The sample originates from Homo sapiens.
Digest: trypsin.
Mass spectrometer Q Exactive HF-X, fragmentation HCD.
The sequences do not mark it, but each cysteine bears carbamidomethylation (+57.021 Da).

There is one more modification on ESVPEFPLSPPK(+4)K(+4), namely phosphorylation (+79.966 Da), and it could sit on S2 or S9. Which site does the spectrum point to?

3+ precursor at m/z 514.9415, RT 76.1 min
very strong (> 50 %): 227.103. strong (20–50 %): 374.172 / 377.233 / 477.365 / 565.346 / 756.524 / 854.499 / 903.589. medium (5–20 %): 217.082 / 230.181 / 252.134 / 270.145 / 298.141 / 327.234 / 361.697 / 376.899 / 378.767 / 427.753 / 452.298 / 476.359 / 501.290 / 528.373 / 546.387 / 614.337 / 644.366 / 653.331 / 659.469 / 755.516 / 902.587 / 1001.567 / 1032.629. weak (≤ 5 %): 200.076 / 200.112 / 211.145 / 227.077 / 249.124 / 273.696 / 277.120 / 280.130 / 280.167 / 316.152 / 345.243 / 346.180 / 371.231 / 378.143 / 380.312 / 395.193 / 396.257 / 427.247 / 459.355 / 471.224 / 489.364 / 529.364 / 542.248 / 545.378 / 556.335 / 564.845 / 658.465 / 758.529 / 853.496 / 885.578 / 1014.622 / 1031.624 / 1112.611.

The modification resides on S9; written in full, ESVPEFPLS(ph)PPK(+4)K(+4). Fits S9, not S2: b2 at 217.082, y7^2+ at 427.753 and y7 at 854.499.

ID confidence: near certain
Identified fragments: int PL 211.145, b2 217.082, int PE 227.103, int PK(+4) 230.181, int EF-CO 249.124, y5-H3PO4^2+ 273.696, int EF 277.120, b3-H2O 298.141, b3 316.152, int PPK(+4) 327.234, int PEF 374.172, int PLS(ph) 378.143, y7-H3PO4^2+ 378.767, y3 380.312, b4-H2O 395.193, y7^2+ 427.753, y8-H3PO4^2+ 452.298, y4-H2O 459.355, int PEFP 471.224, y4 477.365, y8^2+ 501.290, b5 542.248, y5-H3PO4 546.387, y10-H3PO4^2+ 565.346, y10^2+ 614.337, y5 644.366, y6-H3PO4 659.469, y7-H3PO4 756.524, y7 854.499, y8-H3PO4 903.589, y8 1001.567, y9-H3PO4 1032.629, y9-H2O 1112.611